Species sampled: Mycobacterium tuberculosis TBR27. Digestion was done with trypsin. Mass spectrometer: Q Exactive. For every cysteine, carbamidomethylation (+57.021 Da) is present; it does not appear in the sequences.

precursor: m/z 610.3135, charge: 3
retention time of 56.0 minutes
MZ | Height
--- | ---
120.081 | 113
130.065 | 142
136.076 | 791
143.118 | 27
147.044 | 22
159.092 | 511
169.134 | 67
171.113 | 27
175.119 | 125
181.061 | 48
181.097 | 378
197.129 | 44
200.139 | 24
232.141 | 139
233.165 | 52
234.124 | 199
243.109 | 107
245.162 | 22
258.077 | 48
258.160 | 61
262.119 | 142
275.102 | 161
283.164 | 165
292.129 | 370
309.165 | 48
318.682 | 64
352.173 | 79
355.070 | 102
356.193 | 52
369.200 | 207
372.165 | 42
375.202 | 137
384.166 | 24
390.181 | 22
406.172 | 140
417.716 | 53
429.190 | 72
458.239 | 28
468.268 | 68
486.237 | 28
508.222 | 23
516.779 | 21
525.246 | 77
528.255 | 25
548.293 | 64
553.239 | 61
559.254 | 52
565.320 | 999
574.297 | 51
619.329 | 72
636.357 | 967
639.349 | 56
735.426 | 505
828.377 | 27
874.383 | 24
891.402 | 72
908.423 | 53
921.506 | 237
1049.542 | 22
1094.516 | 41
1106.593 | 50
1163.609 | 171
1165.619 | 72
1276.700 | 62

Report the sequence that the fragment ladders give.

A neutral mass of 1827.919 Da follows from the precursor at m/z 610.3135 with charge 3+.

Start at 19.018 (water plus a proton) and follow the y series from the C-terminus:
y1 175.119: +156.101 = R
y2 232.141: +57.022 = G
y3 369.200: +137.059 = H
y4 468.268: +99.068 = V
y5 565.320: +97.052 = P
y6 636.357: +71.037 = A
y7 735.426: +99.069 = V
y8 921.506: +186.080 = W
y10 1106.593: +185.087 = possibly A + N, or G + Q (order not shown)
y11 1163.609: +57.016 = G
y12 1276.700: +113.091 = L/I
Delta mass, final y ion to intact peptide (MH+): 552.23 = a gap that this step does not resolve

b ladder, read from the N-terminal end, beginning with a proton (1.007):
b2 292.129: +291.122 = possibly Q + Y (order not shown)
b3 406.172: +114.043 = N
b4 553.239: +147.067 = F
b ion 908.423: +355.184 = a gap that this step does not resolve
b ion 1094.516: +186.093 = W

Combined: [291.122]NFLG[185.087]WVAPVHGR. These steps give only the mass of each gap. L stands for leucine or isoleucine, which have the same mass.

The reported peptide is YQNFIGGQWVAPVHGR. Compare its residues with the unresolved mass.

The gap of 291.122 is YQ, calculated 291.122.
The gap of 185.087 is GQ, calculated 185.080.
Its calculated mass is 1827.917 Da, and the precursor gives 1827.919.

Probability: 0.99
Fragment matches:
* 120.08 = imm F
* 136.08 = imm Y
* 143.12 = IG-CO internal
* 159.09 = imm W
* 169.13 = PV-CO internal
* 171.11 = IG internal
* 175.12 = y1
* 197.13 = PV internal
* 232.14 = y2
* 234.12 = NF-CO internal
* 243.11 = QN internal
* 262.12 = NF internal
* 275.10 = b2-NH3
* 283.16 = y5++
* 292.13 = b2
* 318.68 = y6++
* 352.17 = y3-NH3
* 356.19 = IGGQ internal
* 369.20 = y3
* 372.17 = GQW internal
* 375.20 = NFI internal
* 390.18 = QNF internal
* 406.17 = b3
* 429.19 = GGQW internal
* 468.27 = y4
* 525.25 = a4
* 548.29 = y5-NH3
* 553.24 = b4
* 565.32 = y5
* 619.33 = y6-NH3
* 636.36 = y6
* 735.43 = y7
* 891.40 = b8-NH3
* 908.42 = b8
* 921.51 = y8
* 1094.52 = b9
* 1106.59 = y10
* 1163.61 = y11
* 1276.70 = y12